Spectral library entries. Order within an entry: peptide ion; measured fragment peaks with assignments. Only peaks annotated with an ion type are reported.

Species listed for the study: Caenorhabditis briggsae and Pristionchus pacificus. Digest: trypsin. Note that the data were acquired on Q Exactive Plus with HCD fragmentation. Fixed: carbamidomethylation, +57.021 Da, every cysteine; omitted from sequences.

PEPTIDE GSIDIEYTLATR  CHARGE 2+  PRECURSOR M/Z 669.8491
117.066 (4) "a2",
136.076 (4) "Imm-Y",
145.061 (12) "b2",
173.129 (5) "internal SI-CO",
175.119 (10) "y1",
201.124 (15) "internal SI",
215.139 (2) "internal TL",
229.118 (22) "internal ID",
230.150 (3) "a3",
240.134 (32) "b3-H2O",
243.134 (4) "internal IE",
258.146 (10) "b3",
276.166 (10) "y2",
316.150 (5) "internal SID",
347.204 (16) "y3",
355.161 (15) "b4-H2O",
358.163 (4) "internal DIE",
373.172 (45) "b4",
458.262 (11) "a5",
460.289 (12) "y4",
468.246 (8) "b5-H2O",
486.257 (10) "b5",
561.337 (29) "y5",
587.302 (2) "a6",
597.288 (3) "b6-H2O",
615.300 (2) "b6",
660.848 (4) "precursor-H2O^2",
661.343 (4) "precursor-NH3^2",
724.399 (63) "y6",
835.432 (5) "y7-H2O",
853.442 (100) "y7",
966.526 (34) "y8",
1064.530 (2) "y9-NH3",
1081.554 (59) "y9",
1194.636 (2) "y10"
Confidence: confident

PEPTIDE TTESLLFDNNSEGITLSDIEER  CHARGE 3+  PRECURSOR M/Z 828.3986
171.113 (3) "internal GI",
175.108 (5) "a2",
175.120 (8) "y1",
185.092 (8) "b2-H2O",
187.144 (15) "internal IT-CO",
201.124 (4) "internal SL",
203.103 (9) "b2",
215.139 (8) "internal IT",
254.150 (5) "internal GIT-H2O",
272.159 (4) "internal GIT",
304.162 (13) "y2",
314.134 (8) "b3-H2O",
332.143 (4) "b3",
401.166 (7) "b4-H2O",
419.177 (6) "b4",
433.205 (12) "y3",
472.736 (3) "y8-H2O^2",
481.742 (3) "y8^2",
504.268 (4) "a5",
514.251 (14) "b5-H2O",
532.263 (12) "b5",
546.289 (18) "y4",
617.356 (3) "a6",
627.337 (14) "b6-H2O",
645.348 (13) "b6",
661.316 (31) "y5",
748.348 (95) "y6",
774.406 (6) "b7-H2O",
792.417 (6) "b7",
861.434 (46) "y7",
944.476 (4) "y8-H2O",
962.480 (100) "y8",
1021.486 (3) "b9",
1075.570 (11) "y9",
1132.587 (32) "y10",
1135.532 (3) "b10",
1261.633 (11) "y11",
1348.666 (6) "y12",
1390.619 (3) "b13-H2O",
1391.602 (6) "b13-NH3",
1408.627 (10) "b13"
Confidence: confident

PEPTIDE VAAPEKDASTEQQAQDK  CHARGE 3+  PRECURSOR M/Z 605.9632
129.102 (21) "y1-H2O",
130.086 (9) "y1-NH3",
143.118 (40) "a2",
147.113 (23) "y1",
161.093 (9) "internal ST-CO",
171.113 (100) "b2",
189.087 (7) "internal ST",
242.151 (26) "b3",
262.141 (12) "y2",
355.198 (8) "internal PEK",
461.235 (17) "y4",
474.227 (6) "y8^2",
541.257 (8) "b11-H2O^2",
589.295 (17) "y5",
628.297 (6) "internal PEKDAS",
674.821 (7) "y12^2",
675.326 (9) "y12^2 M+1",
700.331 (11) "y6-NH3",
717.354 (18) "y6",
730.342 (7) "y13-H2O^2",
778.867 (10) "y14-H2O^2",
779.360 (16) "y14-NH3^2",
787.869 (77) "y14^2",
814.378 (11) "y15-H2O^2",
814.884 (13) "y15-H2O^2 M+1",
823.389 (48) "y15^2",
846.401 (8) "y7",
858.903 (29) "y16^2",
947.451 (10) "y8",
1034.477 (6) "y9",
1220.548 (9) "y11"
Confidence: confident